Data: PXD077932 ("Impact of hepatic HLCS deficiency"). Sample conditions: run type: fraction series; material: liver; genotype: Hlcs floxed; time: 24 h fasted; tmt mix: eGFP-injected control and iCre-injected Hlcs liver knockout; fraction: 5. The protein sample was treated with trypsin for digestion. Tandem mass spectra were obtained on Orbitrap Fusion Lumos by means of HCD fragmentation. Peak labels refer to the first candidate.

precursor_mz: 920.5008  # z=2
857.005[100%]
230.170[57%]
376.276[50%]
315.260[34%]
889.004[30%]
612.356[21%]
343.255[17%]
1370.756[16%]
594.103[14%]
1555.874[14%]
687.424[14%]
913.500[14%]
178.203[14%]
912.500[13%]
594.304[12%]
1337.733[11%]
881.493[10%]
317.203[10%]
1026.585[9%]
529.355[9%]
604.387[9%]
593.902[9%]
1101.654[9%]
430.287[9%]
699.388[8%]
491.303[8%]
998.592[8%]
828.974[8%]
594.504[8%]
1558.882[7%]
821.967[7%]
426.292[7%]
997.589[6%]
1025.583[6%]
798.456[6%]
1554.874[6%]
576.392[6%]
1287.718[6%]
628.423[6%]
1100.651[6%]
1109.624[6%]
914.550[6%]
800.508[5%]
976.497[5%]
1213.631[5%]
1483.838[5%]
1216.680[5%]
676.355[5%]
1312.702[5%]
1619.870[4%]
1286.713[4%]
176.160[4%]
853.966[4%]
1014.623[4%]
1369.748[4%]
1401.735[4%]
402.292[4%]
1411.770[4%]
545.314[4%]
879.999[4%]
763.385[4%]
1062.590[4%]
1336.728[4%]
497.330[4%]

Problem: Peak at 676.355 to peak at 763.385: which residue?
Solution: A difference of 87.030 is observed; it matches serine (S), residue mass 87.032.

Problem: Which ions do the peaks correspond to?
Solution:
- 230.170: whole tag
- 315.260: a1
- 343.255: b1
- 376.276: y1
- 426.292: b2-CH4SO
- 491.303: y2
- 497.330: b3-CH4SO
- 604.387: y3
- 612.356: b4-CH4SO
- 676.355: b4
- 687.424: y4-CH4SO
- 699.388: b5-CH4SO
- 763.385: b5
- 798.456: b6-CH4SO
- 800.508: y5-CH4SO
- 912.500: b7-CH4SO
- 913.500: b7-CH4SO M+1
- 914.550: y6-CH4SO
- 976.497: b7
- 1025.583: b8-CH4SO
- 1100.651: y8-CH4SO
- 1286.713: y10-CH4SO
- 1287.718: y10-CH4SO M+1

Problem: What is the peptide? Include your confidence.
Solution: (tmt)-IM(ox)ADSVNIM(ox)LDK(tmt) [99%]

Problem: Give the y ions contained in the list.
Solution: y1, y2 and y3.

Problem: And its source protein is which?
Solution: Cytochrome P450 4A14 (Cyp4a14, O35728), residues 158 to 169.